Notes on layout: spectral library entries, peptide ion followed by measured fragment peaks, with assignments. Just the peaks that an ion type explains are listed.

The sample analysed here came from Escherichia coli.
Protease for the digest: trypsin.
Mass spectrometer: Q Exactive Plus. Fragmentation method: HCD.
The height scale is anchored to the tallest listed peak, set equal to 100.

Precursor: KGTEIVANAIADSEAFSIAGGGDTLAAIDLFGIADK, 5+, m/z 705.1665
262.144:11 [y2] 287.099:5 [internal GGGD] 300.156:5 [internal IAD] 333.177:35 [y3] 357.178:12 [internal GIAD]
371.193:8 [internal AIAD] 407.228:13 [b8(2+)] 442.746:37 [b9(2+)] 446.262:13 [y4] 499.290:10 [b10(2+)]
503.285:45 [y5] 529.297:10 [b5] 628.369:25 [b6] 650.349:38 [y6] 691.354:5 [b14-H2O(2+)]
699.402:17 [b7] 763.440:24 [y7] 813.447:47 [b8] 878.461:84 [y8] 884.483:100 [b9]
991.546:38 [y9] 997.572:19 [b10] 1062.582:51 [y10] 1068.606:10 [b11] 1133.615:50 [y11]
1246.708:11 [y12]
Assignment confidence: very strong

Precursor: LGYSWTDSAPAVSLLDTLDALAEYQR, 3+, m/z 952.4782
136.076:24 [Imm-Y] 159.091:15 [Imm-W] 169.097:14 [internal AP] 173.129:10 [internal SL-CO] 175.119:28 [y1]
201.123:11 [internal SL] 217.082:8 [internal TD] 227.175:4 [internal LL] 229.118:6 [internal LD] 268.165:7 [internal PAV]
286.148:4 [y2-NH3] 303.177:15 [y2] 312.153:13 [internal LDT-H2O] 330.167:12 [internal LDT] 355.198:4 [internal PAVS]
429.236:9 [internal SLLD] 466.241:51 [y3] 468.283:4 [internal PAVSL] 589.277:4 [b5-H2O] 595.284:54 [y4]
607.286:7 [b5] 666.320:98 [y5] 690.320:8 [b6-H2O] 708.339:4 [b6] 779.408:49 [y6]
823.364:6 [b7] 850.445:50 [y7] 963.423:23 [b9-H2O] 965.468:100 [y8] 981.431:37 [b9]
1078.551:32 [y9] 1131.520:10 [b11-H2O] 1149.522:20 [b11] 1179.598:28 [y10] 1230.587:8 [b12-H2O]
1248.588:16 [b12] 1276.617:12 [y11-H2O] 1294.623:48 [y11] 1317.600:21 [b13-H2O] 1335.630:9 [b13]
1389.694:7 [y12-H2O] 1407.711:17 [y12] 1430.694:3 [b14-H2O] 1448.705:3 [b14]
Assignment confidence: very strong

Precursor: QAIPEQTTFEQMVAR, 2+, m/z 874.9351
172.108:14 [a2] 175.119:5 [y1] 182.093:18 [b2-H2O] 183.077:6 [b2-NH3] 199.108:6 [internal PE-CO]
200.103:43 [b2] 227.103:13 [internal PE] 246.155:6 [y2] 285.193:3 [a3] 295.176:15 [b3-H2O]
296.159:13 [b3-NH3] 313.187:65 [b3] 345.224:4 [y3] 355.161:17 [internal PEQ] 456.211:4 [internal PEQT]
476.265:4 [y4] 596.794:3 [y10-H2O(2+)] 604.322:8 [y5] 709.840:7 [y12-H2O(2+)] 718.845:26 [y12(2+)]
733.365:7 [y6] 775.391:4 [y13(2+)] 775.890:5 [y13(2+) 13C] 865.929:11 [parent-H2O(2+)] 880.434:11 [y7]
981.480:13 [y8] 1065.493:3 [y9-NH3] 1082.529:16 [y9] 1193.571:3 [y10-NH3] 1210.588:10 [y10]
1339.630:7 [y11] 1419.668:2 [y12-NH3] 1436.683:100 [y12] 1549.759:4 [y13]
Assignment confidence: very strong